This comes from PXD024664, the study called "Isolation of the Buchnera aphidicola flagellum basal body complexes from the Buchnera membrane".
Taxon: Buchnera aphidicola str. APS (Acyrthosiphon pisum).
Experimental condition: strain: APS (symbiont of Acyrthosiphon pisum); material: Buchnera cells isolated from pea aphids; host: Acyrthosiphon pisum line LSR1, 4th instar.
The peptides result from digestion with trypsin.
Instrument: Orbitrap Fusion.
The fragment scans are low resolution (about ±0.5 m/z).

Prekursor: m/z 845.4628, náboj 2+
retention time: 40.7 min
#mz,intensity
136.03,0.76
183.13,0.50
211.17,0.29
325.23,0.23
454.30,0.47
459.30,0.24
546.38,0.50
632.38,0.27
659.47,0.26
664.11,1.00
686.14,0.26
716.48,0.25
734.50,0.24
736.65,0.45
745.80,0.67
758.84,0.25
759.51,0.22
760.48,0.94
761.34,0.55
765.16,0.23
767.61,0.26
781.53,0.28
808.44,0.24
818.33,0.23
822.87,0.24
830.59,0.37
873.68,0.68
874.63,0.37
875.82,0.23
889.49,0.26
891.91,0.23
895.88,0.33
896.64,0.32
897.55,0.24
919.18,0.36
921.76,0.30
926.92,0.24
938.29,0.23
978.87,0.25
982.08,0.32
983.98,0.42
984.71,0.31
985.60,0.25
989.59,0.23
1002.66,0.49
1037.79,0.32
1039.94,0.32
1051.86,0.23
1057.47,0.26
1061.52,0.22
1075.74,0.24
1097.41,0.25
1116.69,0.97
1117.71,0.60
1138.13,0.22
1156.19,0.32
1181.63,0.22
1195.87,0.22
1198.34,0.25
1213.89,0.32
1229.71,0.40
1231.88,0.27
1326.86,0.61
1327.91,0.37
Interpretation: ISYPINEITISGNLR, probability 99%
PTMs: none; Elemental formula: C75H124N20O24; Error: +0.8 ppm; Measured neutral mass: 1688.911 Da; Order not shown by the fragments: I1-S2, G12-R15
Ions assigned:
  664.11 y12^2
  1116.69 y10
  760.48 y7
  136.03 imm(Y)
  873.68 y8
  745.80 y13^2
  1326.86 y12
  1117.71 y10+i
  761.34 y7+i
  183.13 b2-H2O
  546.38 y5
  1002.66 y9
  1229.71 y11
  874.63 y8+i
  1327.91 y12+i
  1231.88 b11
  659.47 y6
  459.30 y4